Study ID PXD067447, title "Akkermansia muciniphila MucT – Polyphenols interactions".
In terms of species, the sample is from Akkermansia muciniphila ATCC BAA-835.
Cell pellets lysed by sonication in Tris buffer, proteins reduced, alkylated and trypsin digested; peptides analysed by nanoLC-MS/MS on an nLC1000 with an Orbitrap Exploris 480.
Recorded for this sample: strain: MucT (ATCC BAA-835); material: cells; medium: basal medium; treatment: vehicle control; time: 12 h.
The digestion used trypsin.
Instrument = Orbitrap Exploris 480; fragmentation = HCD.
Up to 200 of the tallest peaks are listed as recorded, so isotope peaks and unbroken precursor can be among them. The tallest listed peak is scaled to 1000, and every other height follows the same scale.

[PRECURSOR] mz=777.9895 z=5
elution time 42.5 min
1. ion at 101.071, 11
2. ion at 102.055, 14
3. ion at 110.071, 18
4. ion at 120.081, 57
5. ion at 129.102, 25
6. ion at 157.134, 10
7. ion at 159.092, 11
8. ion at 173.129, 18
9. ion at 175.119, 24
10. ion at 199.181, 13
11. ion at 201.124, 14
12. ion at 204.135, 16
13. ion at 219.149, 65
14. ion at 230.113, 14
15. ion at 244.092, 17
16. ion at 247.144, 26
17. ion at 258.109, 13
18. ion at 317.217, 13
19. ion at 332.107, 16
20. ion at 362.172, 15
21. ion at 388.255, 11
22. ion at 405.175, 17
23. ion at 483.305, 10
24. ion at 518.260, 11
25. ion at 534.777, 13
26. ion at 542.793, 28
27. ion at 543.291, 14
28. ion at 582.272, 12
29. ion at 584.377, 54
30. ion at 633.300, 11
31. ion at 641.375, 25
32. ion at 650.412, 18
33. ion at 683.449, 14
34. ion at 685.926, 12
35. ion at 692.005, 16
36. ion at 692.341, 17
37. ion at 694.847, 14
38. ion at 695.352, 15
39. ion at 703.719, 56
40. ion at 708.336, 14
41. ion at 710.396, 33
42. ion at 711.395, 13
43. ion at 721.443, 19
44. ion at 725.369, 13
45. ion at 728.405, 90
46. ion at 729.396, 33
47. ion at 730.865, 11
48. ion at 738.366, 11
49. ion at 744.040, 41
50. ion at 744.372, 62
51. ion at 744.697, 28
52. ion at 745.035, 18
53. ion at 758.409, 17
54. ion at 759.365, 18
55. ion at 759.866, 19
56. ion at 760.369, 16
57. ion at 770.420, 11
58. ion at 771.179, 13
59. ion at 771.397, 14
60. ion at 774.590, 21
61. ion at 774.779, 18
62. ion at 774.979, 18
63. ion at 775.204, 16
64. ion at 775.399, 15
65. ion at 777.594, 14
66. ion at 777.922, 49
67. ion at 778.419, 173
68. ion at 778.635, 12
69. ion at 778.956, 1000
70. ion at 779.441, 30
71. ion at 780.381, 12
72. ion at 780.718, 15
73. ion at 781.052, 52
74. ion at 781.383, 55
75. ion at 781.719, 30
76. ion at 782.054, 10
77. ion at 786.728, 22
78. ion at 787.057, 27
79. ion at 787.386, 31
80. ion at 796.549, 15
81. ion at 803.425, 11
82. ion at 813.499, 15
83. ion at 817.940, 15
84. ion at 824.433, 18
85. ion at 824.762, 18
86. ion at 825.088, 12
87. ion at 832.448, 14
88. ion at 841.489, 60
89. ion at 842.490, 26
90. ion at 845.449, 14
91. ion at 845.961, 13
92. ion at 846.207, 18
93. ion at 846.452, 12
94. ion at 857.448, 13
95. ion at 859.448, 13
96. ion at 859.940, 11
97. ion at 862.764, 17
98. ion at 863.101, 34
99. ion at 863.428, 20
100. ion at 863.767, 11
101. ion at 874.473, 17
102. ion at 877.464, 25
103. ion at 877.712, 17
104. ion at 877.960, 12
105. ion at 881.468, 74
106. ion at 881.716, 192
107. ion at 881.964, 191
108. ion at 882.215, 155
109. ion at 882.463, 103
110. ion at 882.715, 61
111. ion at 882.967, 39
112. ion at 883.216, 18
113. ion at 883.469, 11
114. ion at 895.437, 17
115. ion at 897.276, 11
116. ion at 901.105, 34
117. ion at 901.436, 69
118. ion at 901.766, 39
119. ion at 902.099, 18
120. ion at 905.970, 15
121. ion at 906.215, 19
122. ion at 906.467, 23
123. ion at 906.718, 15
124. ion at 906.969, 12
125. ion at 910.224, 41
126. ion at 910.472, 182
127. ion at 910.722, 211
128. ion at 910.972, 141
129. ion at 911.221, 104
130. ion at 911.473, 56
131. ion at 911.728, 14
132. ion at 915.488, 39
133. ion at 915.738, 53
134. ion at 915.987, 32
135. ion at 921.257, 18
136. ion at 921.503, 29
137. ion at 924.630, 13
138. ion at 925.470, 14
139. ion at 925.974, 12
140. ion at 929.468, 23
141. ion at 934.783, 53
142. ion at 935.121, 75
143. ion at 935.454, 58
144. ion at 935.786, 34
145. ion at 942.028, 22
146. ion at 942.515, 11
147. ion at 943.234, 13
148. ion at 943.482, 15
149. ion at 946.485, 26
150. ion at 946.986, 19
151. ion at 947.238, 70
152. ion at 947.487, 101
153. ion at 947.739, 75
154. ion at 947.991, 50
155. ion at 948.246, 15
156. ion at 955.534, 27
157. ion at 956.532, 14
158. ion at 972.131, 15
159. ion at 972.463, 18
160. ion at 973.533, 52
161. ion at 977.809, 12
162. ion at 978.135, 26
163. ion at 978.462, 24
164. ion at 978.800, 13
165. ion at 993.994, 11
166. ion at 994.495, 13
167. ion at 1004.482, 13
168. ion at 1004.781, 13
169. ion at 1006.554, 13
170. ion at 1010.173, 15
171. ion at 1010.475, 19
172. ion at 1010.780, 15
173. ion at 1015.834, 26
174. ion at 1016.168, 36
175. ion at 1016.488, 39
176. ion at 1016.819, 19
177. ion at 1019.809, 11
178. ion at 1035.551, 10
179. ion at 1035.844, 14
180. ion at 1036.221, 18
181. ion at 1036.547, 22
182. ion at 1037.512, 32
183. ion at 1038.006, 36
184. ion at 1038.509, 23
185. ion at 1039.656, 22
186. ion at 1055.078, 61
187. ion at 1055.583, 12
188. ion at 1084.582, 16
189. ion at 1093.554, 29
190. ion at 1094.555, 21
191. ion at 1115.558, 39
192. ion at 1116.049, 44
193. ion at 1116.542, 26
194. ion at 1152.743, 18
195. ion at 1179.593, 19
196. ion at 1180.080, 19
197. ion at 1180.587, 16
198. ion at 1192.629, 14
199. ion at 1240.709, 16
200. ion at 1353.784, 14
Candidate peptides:
#1 LRVNTGSLNETDDIQGVSHFLEHMVFNGSTHFKR | 0.99
Chemical formula: C169H261N51O53S
Calculated mass: 3884.9017 Da
Cleavages seen: 20 of 33
From protein: Peptidase M16 domain protein (Amuc_0576, B2UPD6)
Species: Akkermansia muciniphila
Peak assignments: 728.405: b7+ | 935.121: y24+++ isotope | 901.436: y23+++ isotope | 744.372: y19+++ isotope | 841.489: b8+ | 935.454: y24+++ 2nd isotope | 120.081: imm. F | 934.783: y24+++ | 744.040: y19+++ | 1115.558: y19++ | 901.766: y23+++ 2nd isotope | 1016.168: y26+++ isotope | 1038.006: y17++ isotope | 935.786: y24+++ 3rd isotope | 863.101: y22+++ isotope | 901.105: y23+++ | 710.396: b7-H2O+ | 1037.512: y17++ | 787.386: y20+++ 2nd isotope | 1093.554: y9+ | 542.793: b10++ | 955.534: b9+ | 787.057: y20+++ isotope | 842.490: b8+ isotope | 946.485: y8+ | 1015.834: y26+++ | 978.135: y25+++ isotope | 641.375: b6+ | 175.119: y1+ | 978.462: y25+++ 2nd isotope | 929.468: y8-NH3+ | 1038.509: y17++ 2nd isotope | 786.728: y20+++ | 1094.555: y9+ isotope | 774.590: precursor-NH3^5 | 863.428: y22+++ 2nd isotope | 1010.475: b19-NH3++ | 1179.593: y20++ | 902.099: y23+++ 3rd isotope | 824.762: y21+++ isotope | 824.433: y21+++ | 110.071: imm. H | 862.764: y22+++ | 758.409: y6-NH3+ | 692.341: y17+++ isotope | 692.005: y17+++ | 1084.582: b10+ | 813.499: a8+ | 832.448: y7+ | 925.470: y15++ | 543.291: b10++ isotope | 102.055: imm. E | 1192.629: y10+ | 956.532: b9+ isotope | 708.336: b13++ | 994.495: y16++ isotope | 978.800: y25+++ 3rd isotope | 711.395: b7-H2O+ isotope | 977.809: y25+++ | 925.974: y15++ isotope | 993.994: y16++ | 863.767: y22+++ 3rd isotope | 730.865: y12++ | 101.071: imm. Q | 483.305: b4+
Apparently also in the isolation window: DAAFLDKLVPVALGK, charge 2, m/z 778.96; its peaks: 204.135: y2+ | 258.109: b3+ | 317.217: y3+ | 388.255: y4+ | 405.175: b4+ | 518.260: b5+ | 584.377: y6+ | 683.449: y7+ | 874.473: b8+ | 924.630: y9+ | 973.533: b9+ | 1039.656: y10+ | 1152.743: y11+ | 1353.784: b13+